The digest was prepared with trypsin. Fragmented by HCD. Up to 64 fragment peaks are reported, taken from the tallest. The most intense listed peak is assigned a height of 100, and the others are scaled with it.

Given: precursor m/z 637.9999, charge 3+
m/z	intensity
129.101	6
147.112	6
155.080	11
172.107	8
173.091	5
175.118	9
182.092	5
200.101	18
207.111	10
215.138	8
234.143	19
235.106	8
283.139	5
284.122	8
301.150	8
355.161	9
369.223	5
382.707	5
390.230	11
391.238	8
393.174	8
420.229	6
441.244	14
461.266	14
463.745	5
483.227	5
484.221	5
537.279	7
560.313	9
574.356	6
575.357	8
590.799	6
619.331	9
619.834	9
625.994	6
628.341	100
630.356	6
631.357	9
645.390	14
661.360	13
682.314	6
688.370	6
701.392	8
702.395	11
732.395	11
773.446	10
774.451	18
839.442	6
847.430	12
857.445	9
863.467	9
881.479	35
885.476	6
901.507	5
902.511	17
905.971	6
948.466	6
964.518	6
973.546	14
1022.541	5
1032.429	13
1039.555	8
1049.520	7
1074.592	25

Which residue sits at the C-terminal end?
R (arginine).

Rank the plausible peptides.
TPSGRPAPVTTDATTNLGR
Probability correct: 99%

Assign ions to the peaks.
m/z 175.118: y1
m/z 382.707: b8^2+
m/z 560.313: y5
m/z 590.799: b12^2+
m/z 661.360: y6
m/z 732.395: y7
m/z 847.430: y8
m/z 857.445: y17^2+
m/z 863.467: b9
m/z 905.971: y18^2+
m/z 948.466: y9
m/z 964.518: b10
m/z 1049.520: y10

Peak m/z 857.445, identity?
It is y17^2+ at m/z 857.445: the last 17 residues (SGRPAPVTTDATTNLGR), charge 2+.

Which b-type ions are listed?
b8, b9, b10 and b12.

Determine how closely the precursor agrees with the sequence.
With a calculated m/z of 638.0009, the error comes to -1.6 ppm.

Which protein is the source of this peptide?
RHTO0S15e00320g1_1 (RHTO0S_15e00320g, A0A061BE73, Rhodotorula toruloides), residues 18 to 36 (not unique: other genes encoding it, 3).